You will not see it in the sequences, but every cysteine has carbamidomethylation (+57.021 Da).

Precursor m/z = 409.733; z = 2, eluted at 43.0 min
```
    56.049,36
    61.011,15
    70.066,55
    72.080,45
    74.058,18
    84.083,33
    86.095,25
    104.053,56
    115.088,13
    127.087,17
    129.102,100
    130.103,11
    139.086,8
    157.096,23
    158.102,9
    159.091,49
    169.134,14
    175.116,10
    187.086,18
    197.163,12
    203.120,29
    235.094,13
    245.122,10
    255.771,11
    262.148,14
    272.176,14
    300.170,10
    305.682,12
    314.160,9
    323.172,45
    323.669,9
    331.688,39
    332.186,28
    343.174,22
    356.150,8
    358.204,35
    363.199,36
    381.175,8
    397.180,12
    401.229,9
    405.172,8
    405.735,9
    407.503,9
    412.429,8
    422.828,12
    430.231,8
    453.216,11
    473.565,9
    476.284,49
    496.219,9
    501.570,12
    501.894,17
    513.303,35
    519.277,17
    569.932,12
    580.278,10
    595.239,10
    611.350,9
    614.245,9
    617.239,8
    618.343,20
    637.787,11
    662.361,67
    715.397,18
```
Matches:
* GVWLTSR (prob. 99%)
Mods: none | Molecular formula: C37H59N11O10 | Calculated mass: 817.4446 Da | Intensity explained: 44% | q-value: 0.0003 | Neutral mass: 817.451 Da | Order taken from the database: G1-V2
Assignments: immonium V = 72.080, immonium T = 74.058, immonium L/I = 86.095, a2 = 129.102, b2-H2O = 139.086, b2 = 157.096, immonium W = 159.091, y1 = 175.116, y2-NH3 = 245.122, y2 = 262.148, int WL-CO = 272.176, int WL = 300.170, y5-NH3^2 = 323.172, y5^2 = 331.688, b3 = 343.174, y3 = 363.199, y4 = 476.284, y5 = 662.361

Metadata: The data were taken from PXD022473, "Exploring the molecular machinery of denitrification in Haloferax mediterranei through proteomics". The sample was taken from Haloferax mediterranei ATCC 33500. The proteins had been digested by trypsin. Fragmentation = CID.